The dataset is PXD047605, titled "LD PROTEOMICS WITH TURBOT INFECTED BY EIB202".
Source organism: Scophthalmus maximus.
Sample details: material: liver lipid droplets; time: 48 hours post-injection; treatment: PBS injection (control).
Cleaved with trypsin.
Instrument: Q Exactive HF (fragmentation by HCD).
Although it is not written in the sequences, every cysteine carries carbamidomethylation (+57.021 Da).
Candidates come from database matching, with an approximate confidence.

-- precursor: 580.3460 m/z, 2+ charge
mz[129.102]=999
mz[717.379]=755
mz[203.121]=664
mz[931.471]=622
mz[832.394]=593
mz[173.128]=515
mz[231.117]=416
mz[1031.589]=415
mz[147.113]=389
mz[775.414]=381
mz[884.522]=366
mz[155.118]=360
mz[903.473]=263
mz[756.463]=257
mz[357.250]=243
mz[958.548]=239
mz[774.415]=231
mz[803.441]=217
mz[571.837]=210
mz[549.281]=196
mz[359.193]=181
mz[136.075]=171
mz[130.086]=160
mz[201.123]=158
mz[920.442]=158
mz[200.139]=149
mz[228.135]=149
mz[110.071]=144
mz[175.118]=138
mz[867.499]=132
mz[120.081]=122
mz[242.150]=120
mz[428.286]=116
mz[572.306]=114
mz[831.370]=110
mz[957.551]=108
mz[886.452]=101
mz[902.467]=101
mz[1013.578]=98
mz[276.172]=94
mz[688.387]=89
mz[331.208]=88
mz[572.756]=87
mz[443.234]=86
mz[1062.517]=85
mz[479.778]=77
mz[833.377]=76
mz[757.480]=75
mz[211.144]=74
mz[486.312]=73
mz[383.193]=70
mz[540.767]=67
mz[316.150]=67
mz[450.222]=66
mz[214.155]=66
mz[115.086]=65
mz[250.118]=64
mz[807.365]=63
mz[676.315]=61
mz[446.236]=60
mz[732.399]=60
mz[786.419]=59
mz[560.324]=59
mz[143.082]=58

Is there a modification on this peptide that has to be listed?
None to report.

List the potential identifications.
KFQSLQAPLK
Confidence: secure, 99%

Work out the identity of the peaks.
129.102 y1-18
1031.589 y9
147.113 y1
884.522 y8
756.463 y7
357.250 y3
803.441 b7
571.837 parent-17^2
130.086 y1-17
867.499 y8-17
120.081 immonium F
428.286 y4
1013.578 b9
276.172 b2
732.399 b6
786.419 b7-17
Looks chimeric with: AAIQSQLDGVR (2+), giving b2 143.082, y1 175.118, y3 331.208, y4 446.236, y7 774.415, y8 902.467